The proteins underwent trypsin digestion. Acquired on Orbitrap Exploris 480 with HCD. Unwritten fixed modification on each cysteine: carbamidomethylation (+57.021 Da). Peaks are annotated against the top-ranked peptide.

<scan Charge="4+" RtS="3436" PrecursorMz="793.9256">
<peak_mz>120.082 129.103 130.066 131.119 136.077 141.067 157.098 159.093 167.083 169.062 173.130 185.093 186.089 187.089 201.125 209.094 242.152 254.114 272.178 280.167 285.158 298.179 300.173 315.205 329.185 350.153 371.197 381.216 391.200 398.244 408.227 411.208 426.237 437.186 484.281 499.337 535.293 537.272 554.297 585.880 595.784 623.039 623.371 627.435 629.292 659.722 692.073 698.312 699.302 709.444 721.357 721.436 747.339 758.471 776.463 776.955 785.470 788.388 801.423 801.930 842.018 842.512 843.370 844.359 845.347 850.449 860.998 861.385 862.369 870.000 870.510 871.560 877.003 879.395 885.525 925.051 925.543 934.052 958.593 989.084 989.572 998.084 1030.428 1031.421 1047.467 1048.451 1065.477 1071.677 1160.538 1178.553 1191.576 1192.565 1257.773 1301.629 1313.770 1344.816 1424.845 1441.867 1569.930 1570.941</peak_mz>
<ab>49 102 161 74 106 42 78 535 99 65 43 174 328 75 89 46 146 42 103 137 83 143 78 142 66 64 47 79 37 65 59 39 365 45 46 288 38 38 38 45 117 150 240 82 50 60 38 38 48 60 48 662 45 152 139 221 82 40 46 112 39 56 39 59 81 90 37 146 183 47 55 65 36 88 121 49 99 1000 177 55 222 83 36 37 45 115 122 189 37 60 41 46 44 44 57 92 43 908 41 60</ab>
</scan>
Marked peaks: 499.337 y(4); 627.435 y(5); 758.471 y(6); 871.560 y(7); 958.593 y(8); 1071.677 y(9); 585.880 y(10)++; 1257.773 y(11); 1344.816 y(12); 1441.867 y(13); 721.436 y(13)++; 1569.930 y(14); 785.470 y(14)++; 842.018 y(15)++; 885.525 y(16)++; 934.052 y(17)++; 623.039 y(17)+++; 998.084 y(18)++; 186.089 b(2); 285.158 b(3); 629.292 b(6); 879.395 b(8); 1065.477 b(9); 1178.553 b(10); 129.103 y(1)-H2O; 1424.845 y(13)-NH3; 776.463 y(14)-H2O++; 776.955 y(14)-NH3++; 877.003 y(16)-NH3++; 925.051 y(17)-H2O++; 925.543 y(17)-NH3++; 989.084 y(18)-H2O++; 989.572 y(18)-NH3++; 169.062 b(2)-NH3; 698.312 b(7)-H2O; 699.302 b(7)-NH3; 861.385 b(8)-H2O; 862.369 b(8)-NH3; 1047.467 b(9)-H2O; 1048.451 b(9)-NH3; 1160.538 b(10)-H2O; 157.098 internal PS-CO; 167.083 internal PS-H2O; 173.130 internal SL-CO; 185.093 internal PS; 201.125 internal SL; 242.152 internal LQ; 272.178 internal WL-CO; 280.167 internal PSL-H2O; 298.179 internal PSL; 300.173 internal WL; 329.185 internal SLQ; 350.153 internal YW; 371.197 internal PSSV; 426.237 internal LQPS; 437.186 internal SYW; 484.281 internal PSSVI; 136.077 imm. Y; 159.093 imm. W; 623.371 y(17)+++ isotope; 842.512 y(15)++ isotope; 1570.941 y(14) isotope
Peptide call: ANVENTSYWLQPSLQPSSVISIMKPVRK (prob. 99%)
PTMs: none | Calculated mass: 3171.6751 Da | Error: -0.6 ppm | Share of listed intensity explained: 80% | Cleavages seen: 20 of 27 | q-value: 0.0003 | Peptide ends: one end was not made by the enzyme | Order not fixed by the main ion series: A1-N2, E4-T6, S7-Y8, P25-K28